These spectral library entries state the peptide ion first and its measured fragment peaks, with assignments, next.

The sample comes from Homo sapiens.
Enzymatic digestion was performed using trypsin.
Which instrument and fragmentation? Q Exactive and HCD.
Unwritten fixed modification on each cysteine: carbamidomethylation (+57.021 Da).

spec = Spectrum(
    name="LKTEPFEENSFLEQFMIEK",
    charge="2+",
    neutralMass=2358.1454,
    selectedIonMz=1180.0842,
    mz=[101.07, 102.05, 110.07, 120.08, 129.10, 130.09, 136.08, 137.12, 147.11, 171.11, 181.10, 183.15, 185.13, 199.11, 201.12, 204.13, 207.11, 215.14, 216.10, 217.13, 218.15, 229.12, 231.10, 235.11, 239.11, 240.13, 242.19, 243.13, 245.13, 252.14, 258.14, 276.16, 277.12, 281.20, 310.14, 328.15, 331.23, 343.23, 359.19, 369.18, 371.19, 374.17, 387.19, 389.24, 391.16, 399.19, 416.21, 418.26, 419.22, 454.26, 472.28, 480.25, 520.28, 527.24, 532.31, 588.33, 593.34, 633.29, 640.33, 652.33, 667.34, 761.34, 778.39, 795.40, 847.41, 874.43, 889.41, 920.42, 924.44, 944.44, 945.44, 964.45, 1000.55, 1008.48, 1022.52, 1031.02, 1037.52, 1061.50, 1063.02, 1064.55, 1098.53, 1113.51, 1139.56, 1148.07, 1171.56, 1184.59, 1185.61, 1271.61, 1295.58, 1386.65, 1421.69, 1514.69, 1527.73, 1564.72, 1643.75, 1707.78, 1765.79, 1887.91, 1888.88, 1889.81],
    intensity=[10, 4, 8, 43, 100, 15, 19, 4, 33, 8, 9, 5, 4, 14, 9, 5, 12, 5, 5, 18, 18, 4, 9, 8, 7, 12, 34, 9, 12, 4, 23, 22, 4, 4, 13, 19, 10, 10, 8, 12, 4, 17, 29, 20, 5, 12, 4, 8, 12, 10, 24, 8, 14, 13, 10, 16, 4, 4, 8, 23, 12, 4, 4, 13, 8, 4, 4, 4, 12, 8, 9, 5, 9, 5, 11, 29, 10, 4, 26, 4, 4, 4, 9, 67, 11, 10, 6, 7, 15, 5, 9, 8, 5, 5, 5, 11, 5, 15, 16, 9],
    label=["imm Q", "imm E", "", "imm F", "y1-H2O", "y1-NH3", "", "", "y1", "", "", "", "", "", "", "", "", "", "", "", "", "", "", "", "", "", "b2", "", "", "", "y2-H2O", "y2", "", "", "int(TEP-H2O)", "int(TEP)", "", "b3", "int(KTE)", "", "int(LEQ)", "int(EPF)", "", "y3", "", "", "", "", "", "b4-H2O", "b4", "", "y4", "", "", "", "", "", "", "", "y5", "", "y6-NH3", "y6", "", "", "", "", "y7", "y15++", "", "", "", "", "", "", "y8", "", "", "", "b18-NH3++", "", "", "", "precursor-NH3++", "y9", "", "y10", "", "", "", "y12", "", "b13", "y13", "", "", "y15", "", ""]
)
Match probability: 99%

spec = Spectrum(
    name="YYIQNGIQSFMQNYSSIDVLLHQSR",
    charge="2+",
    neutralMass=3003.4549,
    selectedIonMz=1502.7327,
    mz=[101.07, 120.08, 136.08, 175.12, 185.13, 198.09, 226.08, 242.15, 243.11, 262.15, 277.15, 285.16, 299.14, 300.13, 327.13, 350.18, 368.19, 372.20, 373.18, 390.21, 395.19, 396.19, 405.21, 413.21, 440.22, 457.24, 497.24, 524.25, 527.27, 559.25, 611.28, 640.35, 722.31, 739.33, 753.43, 759.36, 852.50, 964.51, 967.54, 968.53, 1080.60, 1095.55, 1167.62, 1247.14, 1254.68, 1255.66, 1275.64, 1417.72, 1418.71, 1494.19, 1494.71, 1531.76, 1659.82, 1790.84, 1937.91, 2024.98],
    intensity=[4, 4, 46, 19, 4, 4, 4, 15, 10, 40, 5, 5, 43, 5, 56, 4, 7, 5, 4, 44, 5, 14, 7, 18, 11, 5, 4, 5, 100, 6, 5, 53, 21, 14, 45, 5, 52, 5, 34, 13, 5, 5, 13, 5, 30, 19, 5, 13, 7, 5, 15, 19, 12, 7, 7, 10],
    label=["imm Q", "imm F", "imm Y", "y1", "", "", "", "int(IQ)", "int(QN)", "y2", "int(YI)", "int(NGI)", "a2", "int(QNG)", "b2", "", "", "y3-H2O", "y3-NH3", "y3", "", "", "int(YIQ)", "int(IQNG)", "b3", "", "", "", "y4", "", "", "y5", "b6-NH3", "b6", "y6", "", "y7", "", "y8", "", "y9", "", "", "", "y11", "", "", "y12", "", "", "", "", "", "", "", "y17"]
)
Match probability: 99%

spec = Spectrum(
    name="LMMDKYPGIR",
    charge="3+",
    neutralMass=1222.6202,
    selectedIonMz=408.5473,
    mz=[103.05, 104.05, 110.07, 112.09, 113.07, 115.09, 116.07, 119.05, 120.08, 124.11, 126.05, 129.10, 130.09, 131.08, 136.08, 137.12, 142.07, 143.12, 147.11, 155.08, 158.09, 159.08, 159.09, 159.11, 169.13, 171.11, 173.13, 174.06, 175.12, 183.15, 187.09, 187.14, 189.09, 197.13, 199.18, 200.14, 201.07, 201.12, 202.12, 209.09, 211.14, 217.14, 219.08, 221.64, 226.12, 227.10, 229.13, 233.13, 233.16, 235.09, 240.13, 244.13, 246.16, 246.18, 247.07, 247.14, 252.14, 254.12, 261.12, 261.16, 268.16, 271.15, 285.19, 288.20, 316.16, 328.20, 333.19, 342.18, 345.22, 347.23, 351.19, 357.16, 359.20, 367.22, 375.17, 425.25, 442.28, 446.27, 469.31, 490.25, 501.77, 503.27, 510.24, 514.24, 520.22, 531.27, 538.23, 555.77, 589.36, 593.34, 602.34, 603.33, 604.33, 605.34, 630.33, 733.43, 749.41, 777.40, 848.46, 979.50],
    intensity=[5, 34, 6, 6, 4, 7, 6, 3, 90, 16, 4, 81, 6, 5, 21, 9, 5, 19, 8, 9, 15, 5, 4, 3, 89, 4, 18, 3, 46, 5, 16, 3, 3, 4, 13, 3, 4, 6, 3, 4, 3, 34, 3, 10, 16, 3, 5, 5, 6, 11, 4, 16, 5, 3, 5, 5, 7, 13, 3, 3, 4, 12, 3, 3, 7, 3, 30, 3, 15, 3, 7, 3, 4, 4, 5, 16, 100, 32, 4, 4, 2, 19, 3, 3, 4, 28, 9, 3, 7, 21, 25, 14, 20, 39, 17, 20, 6, 8, 21, 3],
    label=["", "imm M", "", "imm R-NH3", "", "", "", "", "", "", "", "", "", "", "imm Y", "", "", "", "", "", "y1-NH3", "", "", "", "", "", "", "", "y1", "", "", "", "", "", "", "", "", "", "", "", "", "a2", "", "y4++", "", "", "", "", "", "", "", "", "", "", "", "", "", "", "", "", "int(PGI)", "", "", "y2", "", "y3-NH3", "", "", "y3", "", "", "", "", "y6++", "int(MDK)", "y4-NH3", "y4", "", "", "y8++", "", "", "", "", "", "", "int(MDKY)", "y9++", "", "", "", "", "", "y5", "", "y6", "", "", "y7", "y8"]
)
Match probability: 99%

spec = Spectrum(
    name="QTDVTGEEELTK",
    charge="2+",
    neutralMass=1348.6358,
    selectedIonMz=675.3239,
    mz=[101.07, 102.06, 110.07, 127.09, 129.07, 129.10, 130.09, 136.08, 137.10, 137.12, 140.07, 147.11, 155.08, 155.13, 157.10, 157.13, 159.08, 167.08, 173.13, 175.12, 184.11, 185.09, 185.13, 185.16, 187.07, 187.11, 194.09, 195.08, 201.12, 202.12, 212.10, 213.09, 215.10, 215.14, 217.08, 230.11, 230.15, 241.08, 248.16, 255.14, 259.09, 283.14, 288.12, 298.14, 309.12, 310.10, 316.11, 316.15, 326.18, 327.13, 328.11, 340.16, 345.14, 354.17, 361.24, 372.18, 381.17, 398.20, 399.19, 417.16, 426.20, 427.18, 437.21, 445.15, 490.29, 509.23, 510.22, 528.23, 530.24, 546.20, 558.24, 561.26, 584.26, 598.80, 601.32, 619.33, 641.27, 657.31, 659.28, 666.31, 713.31, 748.37, 760.32, 787.38, 805.39, 842.35, 843.43, 888.42, 906.44, 914.46, 971.39, 985.50, 1005.51, 1006.50, 1042.52, 1084.47, 1099.54, 1120.53, 1203.55, 1221.58],
    intensity=[22, 15, 9, 6, 7, 33, 19, 7, 5, 12, 28, 36, 12, 7, 6, 8, 7, 6, 5, 6, 27, 29, 9, 7, 9, 28, 5, 26, 11, 18, 28, 18, 5, 5, 4, 21, 9, 5, 48, 5, 13, 7, 9, 4, 6, 14, 6, 8, 4, 36, 20, 5, 13, 7, 27, 6, 6, 7, 30, 7, 15, 7, 5, 9, 20, 5, 7, 15, 6, 11, 5, 5, 6, 5, 4, 19, 5, 11, 8, 42, 9, 9, 4, 6, 70, 12, 35, 9, 100, 11, 22, 5, 14, 5, 4, 8, 8, 30, 4, 7],
    label=["a1", "imm E", "", "", "", "y1-H2O", "y1-NH3", "", "", "", "", "y1", "", "", "", "", "int(TG)", "", "int(VT-CO)", "", "", "", "", "", "int(GE)", "int(DV-CO)", "", "", "int(VT)", "a2", "b2-H2O", "b2-NH3", "int(DV)", "int(LT)", "int(TD)", "b2", "y2-H2O", "int(EE-H2O)", "y2", "", "int(EE)", "", "int(TGE)", "int(TDV-H2O)", "", "", "int(GEE)", "int(TDV)", "", "b3-H2O", "b3-NH3", "", "b3", "", "y3", "int(EEL)", "", "", "", "int(TGEE)", "b4-H2O", "b4-NH3", "", "int(GEEE)", "y4", "", "", "b5-NH3", "", "", "", "", "", "", "y5-H2O", "y5", "", "", "", "precursor-H2O++", "b7-H2O", "y6", "", "y7-H2O", "y7", "b8-H2O", "", "y8-H2O", "y8", "", "b9-H2O", "", "y9", "", "", "b10-H2O", "", "y10", "", "y11"]
)
Match probability: 99%

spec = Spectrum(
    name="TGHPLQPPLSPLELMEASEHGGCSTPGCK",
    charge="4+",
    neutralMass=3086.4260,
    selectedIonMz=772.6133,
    mz=[101.07, 102.06, 104.05, 110.07, 119.08, 120.08, 129.10, 136.08, 137.12, 147.11, 155.13, 159.09, 161.09, 171.08, 175.12, 183.15, 185.09, 185.16, 189.09, 201.12, 211.14, 212.10, 213.09, 213.16, 215.14, 229.10, 230.11, 240.10, 243.13, 258.11, 270.14, 276.17, 280.16, 288.16, 296.13, 298.17, 307.14, 308.20, 314.21, 315.11, 339.20, 340.19, 341.21, 366.20, 366.69, 371.19, 376.17, 395.23, 401.24, 404.22, 414.72, 453.27, 454.26, 461.22, 467.71, 475.23, 484.27, 502.28, 503.22, 506.27, 523.29, 530.71, 606.34, 634.33, 638.37, 642.26, 674.27, 675.38, 687.30, 731.39, 738.79, 739.41, 763.33, 791.34, 803.44, 804.31, 819.04, 860.86, 861.34, 890.47, 907.51, 908.48, 908.93, 909.41, 923.36, 925.36, 925.88, 937.44, 958.96, 961.50, 981.92, 1010.52, 1015.50, 1016.00, 1018.54, 1028.54, 1030.43, 1060.43, 1065.52, 1276.49],
    intensity=[39, 19, 10, 60, 9, 31, 20, 21, 10, 12, 13, 10, 12, 19, 10, 48, 15, 16, 17, 9, 38, 12, 11, 16, 52, 12, 21, 11, 53, 10, 67, 11, 13, 26, 44, 19, 9, 9, 10, 9, 14, 27, 13, 25, 12, 11, 13, 18, 13, 11, 22, 13, 14, 79, 13, 10, 11, 11, 14, 16, 10, 11, 13, 100, 37, 12, 12, 38, 11, 11, 11, 12, 15, 11, 15, 15, 12, 13, 12, 29, 85, 43, 51, 19, 22, 25, 17, 9, 20, 21, 9, 10, 19, 31, 9, 16, 15, 13, 10, 10],
    label=["imm Q", "imm E", "imm M", "imm H", "", "", "y1-H2O", "", "", "y1", "", "", "", "", "", "", "", "", "", "", "", "", "", "", "", "", "", "", "", "", "", "", "int(PLS-H2O)", "", "b3", "int(PLS)", "y2", "int(PPL)", "", "int(PGC)", "int(PLQ)", "int(PLE)", "", "b7++", "", "", "", "int(PPLS)", "", "", "b8++", "int(PLEL)", "", "y4", "", "", "", "", "", "b5", "", "y10++", "", "b6", "", "", "y13++", "b13-H2O++", "y19+++", "b7", "y14++", "", "", "", "", "y15++", "", "y16++", "", "", "", "", "", "", "y9", "y17++", "", "", "", "", "y18++", "b10-H2O", "", "", "", "b10", "y19++", "y10", "", "y12"]
)
Match probability: 99%

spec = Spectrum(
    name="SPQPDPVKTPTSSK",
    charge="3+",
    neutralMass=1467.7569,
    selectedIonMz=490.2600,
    mz=[101.07, 102.06, 110.07, 115.09, 120.08, 120.09, 129.07, 129.10, 130.09, 137.12, 141.10, 143.08, 147.11, 149.12, 155.08, 157.10, 167.08, 169.13, 171.11, 181.10, 184.12, 185.09, 185.13, 194.14, 197.13, 198.12, 199.11, 202.13, 204.13, 208.11, 209.09, 213.09, 216.13, 226.12, 227.10, 234.14, 248.15, 252.13, 260.14, 268.13, 270.14, 277.17, 283.13, 283.17, 298.14, 300.15, 301.19, 313.15, 321.18, 323.13, 324.12, 325.22, 341.14, 354.21, 374.71, 380.23, 381.22, 382.21, 389.21, 398.24, 409.21, 413.23, 418.57, 421.17, 422.22, 426.27, 438.20, 446.25, 451.27, 463.77, 465.24, 472.77, 479.25, 492.24, 501.26, 514.31, 519.20, 519.28, 525.23, 530.29, 552.31, 553.30, 559.28, 562.29, 578.82, 580.31, 596.33, 602.32, 620.32, 633.84, 634.33, 666.37, 730.40, 748.42, 749.41, 794.44, 847.48, 891.49, 944.54, 945.53],
    intensity=[61, 11, 4, 31, 11, 4, 4, 100, 18, 68, 4, 5, 37, 19, 5, 50, 5, 44, 5, 10, 11, 40, 29, 13, 23, 21, 18, 10, 11, 5, 10, 28, 4, 71, 5, 12, 11, 4, 10, 5, 11, 14, 3, 4, 10, 3, 23, 10, 16, 6, 5, 6, 4, 22, 5, 9, 5, 19, 12, 52, 11, 3, 6, 12, 6, 4, 5, 16, 3, 10, 4, 66, 11, 6, 6, 4, 4, 66, 14, 4, 11, 21, 4, 15, 23, 18, 5, 12, 38, 14, 22, 20, 5, 39, 6, 4, 6, 14, 24, 5],
    label=["imm Q", "", "", "", "", "", "", "y1-H2O", "y1-NH3", "", "", "", "y1", "", "", "a2", "b2-H2O", "", "", "", "", "b2", "", "", "", "", "", "", "", "", "", "", "y2-H2O", "", "", "y2", "", "", "y5++", "", "", "", "", "", "", "int(TPT)", "", "b3", "y3", "", "", "int(PVK)", "int(QPD)", "", "y7++", "", "", "", "", "", "int(PDPV)", "", "", "", "y4", "int(PVKT)", "int(PQPD)", "", "", "y9-H2O++", "", "y9++", "", "", "y5-H2O", "", "", "y5", "b5", "y10++", "", "", "", "", "y11++", "", "", "y6-H2O", "y6", "y12-H2O++", "y12-NH3++", "", "y7-H2O", "y7", "", "", "y8", "", "y9", ""]
)
Match probability: 99%